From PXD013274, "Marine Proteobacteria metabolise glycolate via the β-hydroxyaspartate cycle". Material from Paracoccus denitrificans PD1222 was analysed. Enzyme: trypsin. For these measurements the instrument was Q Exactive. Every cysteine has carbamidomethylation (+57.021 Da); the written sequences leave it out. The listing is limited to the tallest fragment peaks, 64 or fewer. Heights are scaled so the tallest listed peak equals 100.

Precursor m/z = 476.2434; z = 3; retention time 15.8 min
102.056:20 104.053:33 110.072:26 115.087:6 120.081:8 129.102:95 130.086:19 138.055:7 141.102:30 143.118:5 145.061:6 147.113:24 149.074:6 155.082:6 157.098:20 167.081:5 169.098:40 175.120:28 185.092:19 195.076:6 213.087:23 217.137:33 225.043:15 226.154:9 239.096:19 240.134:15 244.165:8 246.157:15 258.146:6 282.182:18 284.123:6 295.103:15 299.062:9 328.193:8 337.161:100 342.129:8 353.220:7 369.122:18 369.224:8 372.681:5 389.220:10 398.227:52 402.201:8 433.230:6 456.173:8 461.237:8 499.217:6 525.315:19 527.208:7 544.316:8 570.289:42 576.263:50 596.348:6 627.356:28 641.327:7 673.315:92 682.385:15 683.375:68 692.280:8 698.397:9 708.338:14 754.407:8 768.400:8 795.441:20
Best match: SGEKPALAPDENAK 99%
Monoisotopic mass: 1425.7100 Da
Share of listed intensity explained: 48%
Bond coverage: 8 of 13
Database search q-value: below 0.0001
Protein: Aconitase (Pden_4567, A1BAT6)
Species: Paracoccus denitrificans
Order taken from the database: S1-G2, E3-K4, P5-A6, E11-A13
Marked peaks:
102.056 20 imm. E
104.053 33 n/a
110.072 26 n/a
115.087 6 n/a
120.081 8 n/a
129.102 95 y1-H2O
130.086 19 y1-NH3
138.055 7 n/a
141.102 30 n/a
143.118 5 n/a
145.061 6 b2
147.113 24 y1
149.074 6 n/a
155.082 6 n/a
157.098 20 n/a
167.081 5 n/a
169.098 40 n/a
175.120 28 n/a
185.092 19 n/a
195.076 6 n/a
213.087 23 n/a
217.137 33 n/a
225.043 15 n/a
226.154 9 n/a
239.096 19 n/a
240.134 15 n/a
244.165 8 n/a
246.157 15 n/a
258.146 6 n/a
282.182 18 internal PAL
284.123 6 internal APD
295.103 15 n/a
299.062 9 n/a
328.193 8 n/a
337.161 100 y6²⁺
342.129 8 internal PDE
353.220 7 internal PALA
369.122 18 n/a
369.224 8 n/a
372.681 5 y7²⁺
389.220 10 n/a
398.227 52 n/a
402.201 8 b4
433.230 6 n/a
456.173 8 internal PDEN
461.237 8 y4
499.217 6 n/a
525.315 19 n/a
527.208 7 internal PDENA
544.316 8 n/a
570.289 42 b6
576.263 50 y5
596.348 6 n/a
627.356 28 n/a
641.327 7 n/a
673.315 92 y6
682.385 15 n/a
683.375 68 b7
692.280 8 n/a
698.397 9 n/a
708.338 14 n/a
754.407 8 b8
768.400 8 n/a
795.441 20 n/a